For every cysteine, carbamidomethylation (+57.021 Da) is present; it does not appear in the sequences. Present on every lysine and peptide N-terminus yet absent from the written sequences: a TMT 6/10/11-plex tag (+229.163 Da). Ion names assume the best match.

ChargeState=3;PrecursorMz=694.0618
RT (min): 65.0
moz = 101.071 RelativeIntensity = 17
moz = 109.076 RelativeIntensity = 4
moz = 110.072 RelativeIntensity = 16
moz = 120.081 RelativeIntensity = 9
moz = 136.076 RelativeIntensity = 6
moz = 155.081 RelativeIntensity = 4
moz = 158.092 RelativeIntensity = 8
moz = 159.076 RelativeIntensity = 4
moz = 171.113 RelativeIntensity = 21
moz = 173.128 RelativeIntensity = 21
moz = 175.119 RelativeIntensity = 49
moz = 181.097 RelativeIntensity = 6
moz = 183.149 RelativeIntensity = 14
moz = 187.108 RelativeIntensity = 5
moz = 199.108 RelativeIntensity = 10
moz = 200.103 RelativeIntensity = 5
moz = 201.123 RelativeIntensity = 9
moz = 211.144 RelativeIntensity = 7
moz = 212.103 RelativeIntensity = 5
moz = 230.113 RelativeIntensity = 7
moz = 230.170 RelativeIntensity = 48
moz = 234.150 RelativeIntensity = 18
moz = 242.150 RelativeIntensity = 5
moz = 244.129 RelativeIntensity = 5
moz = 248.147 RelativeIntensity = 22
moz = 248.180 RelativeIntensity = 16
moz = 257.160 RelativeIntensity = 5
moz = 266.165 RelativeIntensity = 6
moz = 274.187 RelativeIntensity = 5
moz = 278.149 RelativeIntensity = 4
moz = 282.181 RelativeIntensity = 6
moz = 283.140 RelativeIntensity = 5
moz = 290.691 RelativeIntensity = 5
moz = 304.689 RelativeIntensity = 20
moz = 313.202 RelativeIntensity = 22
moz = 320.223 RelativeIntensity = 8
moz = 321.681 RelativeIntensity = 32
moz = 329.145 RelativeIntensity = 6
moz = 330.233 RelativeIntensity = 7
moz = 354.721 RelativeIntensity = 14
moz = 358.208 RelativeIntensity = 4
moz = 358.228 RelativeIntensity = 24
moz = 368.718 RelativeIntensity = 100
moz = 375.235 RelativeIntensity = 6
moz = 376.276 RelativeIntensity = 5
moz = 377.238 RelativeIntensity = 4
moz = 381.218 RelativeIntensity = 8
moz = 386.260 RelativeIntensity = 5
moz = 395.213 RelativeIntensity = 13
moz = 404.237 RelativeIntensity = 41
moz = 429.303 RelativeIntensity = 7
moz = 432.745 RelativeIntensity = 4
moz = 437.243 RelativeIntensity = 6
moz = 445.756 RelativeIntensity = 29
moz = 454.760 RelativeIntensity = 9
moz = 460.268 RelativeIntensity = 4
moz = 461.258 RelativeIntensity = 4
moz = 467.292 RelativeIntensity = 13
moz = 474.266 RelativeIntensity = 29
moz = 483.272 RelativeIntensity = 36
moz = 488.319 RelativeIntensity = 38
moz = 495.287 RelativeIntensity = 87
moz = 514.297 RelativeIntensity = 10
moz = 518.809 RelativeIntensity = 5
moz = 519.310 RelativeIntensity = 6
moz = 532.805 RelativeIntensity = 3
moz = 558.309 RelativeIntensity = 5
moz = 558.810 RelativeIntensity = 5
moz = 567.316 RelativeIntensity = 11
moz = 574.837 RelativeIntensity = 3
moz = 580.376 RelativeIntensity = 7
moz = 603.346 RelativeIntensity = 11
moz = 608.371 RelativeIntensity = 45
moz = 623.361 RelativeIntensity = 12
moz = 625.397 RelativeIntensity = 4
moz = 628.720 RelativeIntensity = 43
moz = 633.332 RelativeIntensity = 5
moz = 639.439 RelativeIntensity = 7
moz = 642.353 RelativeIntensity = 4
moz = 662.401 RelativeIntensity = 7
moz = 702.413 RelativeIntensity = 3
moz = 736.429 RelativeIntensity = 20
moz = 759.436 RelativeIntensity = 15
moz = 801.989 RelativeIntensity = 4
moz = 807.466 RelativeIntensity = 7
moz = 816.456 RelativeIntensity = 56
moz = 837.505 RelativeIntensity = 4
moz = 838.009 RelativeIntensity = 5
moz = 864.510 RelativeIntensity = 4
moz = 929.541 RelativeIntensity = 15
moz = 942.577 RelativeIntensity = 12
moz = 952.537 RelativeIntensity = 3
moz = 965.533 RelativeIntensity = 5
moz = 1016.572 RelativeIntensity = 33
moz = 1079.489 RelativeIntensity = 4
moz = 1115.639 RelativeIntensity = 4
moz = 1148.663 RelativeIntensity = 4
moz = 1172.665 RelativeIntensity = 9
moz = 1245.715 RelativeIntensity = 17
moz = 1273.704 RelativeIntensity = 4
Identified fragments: Imm-Q at 101.07; Imm-H at 110.07; y1-NH3 at 158.09; internal TG at 159.08; internal LG at 171.11; internal SL-CO at 173.13; y1 at 175.12; internal VS at 187.11; internal QA at 200.10; internal SL at 201.12; internal ATG-H2O at 212.10; internal ATG at 230.11; whole tag at 230.17; internal LQ at 242.15; internal GVS at 244.13; b2(2+) at 248.15; y2-NH3 at 257.16; y2 at 274.19; b3(2+) at 304.69; internal GGVD at 329.15; a1 at 330.23; y3-NH3 at 358.21; b1 at 358.23; b4(2+) at 368.72; y3 at 375.24; b5(2+) at 404.24; b6-H2O(2+) at 445.76; b6(2+) at 454.76; a2 at 467.29; b7-H2O(2+) at 474.27; b7(2+) at 483.27; y4 at 488.32; b2 at 495.29; b8(2+) at 532.81; b9-H2O(2+) at 567.32; a3 at 580.38; y5 at 603.35; b3 at 608.37; y6 at 702.41; b4 at 736.43; y7 at 759.44; b5 at 807.47; y8 at 816.46; y9 at 929.54; b7 at 965.53; y10 at 1016.57; y11 at 1115.64; y12 at 1172.67; y13 at 1273.70
Best candidate: QHLQATGVSLGGVDLTVR
Match confidence: confident
Lower-ranked matches: n/a
Modifications: only the fixed ones
Chemical formula: C87[13C]4H155N26[15N]O28
Calculated mass: 2079.1639 Da
Mass error: -0.2 ppm
Explained intensity: 69%

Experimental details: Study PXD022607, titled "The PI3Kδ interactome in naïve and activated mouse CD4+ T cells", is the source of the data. The sample was obtained from Mus musculus. Sample conditions: material: CD4+ T cell blasts; extract: streptavidin affinity purification; mixed: p110δ-AviTag vs control pull-down, unstimulated vs TCR-stimulated. Peptides were generated by digestion with trypsin. The instrument in this experiment was Q Exactive Plus; ions were fragmented by HCD.